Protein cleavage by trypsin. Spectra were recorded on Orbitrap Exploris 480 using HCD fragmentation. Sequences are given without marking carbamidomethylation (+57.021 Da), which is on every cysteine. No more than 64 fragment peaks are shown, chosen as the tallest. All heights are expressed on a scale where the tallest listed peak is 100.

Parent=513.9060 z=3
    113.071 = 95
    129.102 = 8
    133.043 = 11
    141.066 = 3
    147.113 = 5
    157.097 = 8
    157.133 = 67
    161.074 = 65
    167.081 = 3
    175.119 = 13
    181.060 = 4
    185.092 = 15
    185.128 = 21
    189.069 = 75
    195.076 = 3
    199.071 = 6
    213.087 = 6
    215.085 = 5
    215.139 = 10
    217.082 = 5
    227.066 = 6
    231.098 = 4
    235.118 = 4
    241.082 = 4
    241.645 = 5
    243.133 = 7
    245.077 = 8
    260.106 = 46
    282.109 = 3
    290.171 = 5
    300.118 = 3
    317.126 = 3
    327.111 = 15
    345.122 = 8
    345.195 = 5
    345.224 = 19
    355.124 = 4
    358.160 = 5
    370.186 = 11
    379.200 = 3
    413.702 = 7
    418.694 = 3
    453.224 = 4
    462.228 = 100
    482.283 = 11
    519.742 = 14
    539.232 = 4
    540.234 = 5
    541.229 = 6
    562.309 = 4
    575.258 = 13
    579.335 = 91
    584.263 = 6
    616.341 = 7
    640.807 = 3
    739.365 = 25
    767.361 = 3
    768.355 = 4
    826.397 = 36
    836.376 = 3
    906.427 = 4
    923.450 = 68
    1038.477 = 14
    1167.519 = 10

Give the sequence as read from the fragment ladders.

Neutral mass 1538.696 Da (precursor m/z 513.9060, 3+).

We read the y series from the C-terminus, starting from water plus a proton (19.018):
y1 175.119: +156.101 = R
y3 345.224: +170.105 = possibly A + V, or G + L/I (order not shown)
y4 482.283: +137.059 = H
y5 579.335: +97.052 = P
y6 739.365: +160.030 = C(+57.02)
y7 826.397: +87.032 = S
y8 923.450: +97.053 = P
y9 1038.477: +115.027 = D
y10 1167.519: +129.042 = E
Difference between MH+ and the last y ion: 372.18 = an unresolved gap

b ions: N-terminus first, starting mass one proton (1.007):
b2 189.069: +188.062 = possibly G + M, or S + T (order not shown)
b3 260.106: +71.037 = A

b 260.106 plus y 1167.519 differs from the neutral mass plus two protons by 113.09 = L/I

Putting the steps together: {188.062}ALEDPSCPH{170.105}R. This is not a full sequence. Each L may be isoleucine.

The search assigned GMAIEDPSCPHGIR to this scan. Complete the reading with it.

188.062 Da is GM, whose residues add up to 188.062.
170.105 Da is GI, whose residues add up to 170.106.
Total: 1538.697 Da calculated, 1538.696 Da from the precursor.

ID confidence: 0.99
Assignments:
133.043  imm. C(cam)
157.097  PS-CO internal
157.133  AI-CO internal
161.074  a2
167.081  PS-H2O internal
175.119  y1
185.092  PS internal
185.128  AI internal
189.069  b2
213.087  DP internal
215.139  IE-CO internal
217.082  ED-CO internal
227.066  ED-H2O internal
235.118  PH internal
241.645  y4^2+
243.133  IE internal
245.077  ED internal
260.106  b3
282.109  DPS-H2O internal
290.171  y5^2+
300.118  DPS internal
327.111  PSC-H2O internal
345.122  PSC internal
345.224  y3
358.160  IED internal
370.186  y6^2+
413.702  y7^2+
453.224  y8-H2O^2+
462.228  y8^2+
482.283  y4
519.742  y9^2+
562.309  y5-NH3
575.258  y10-H2O^2+
579.335  y5
584.263  y10^2+
640.807  y11^2+
739.365  y6
826.397  y7
906.427  y8-NH3
923.450  y8
1038.477  y9
1167.519  y10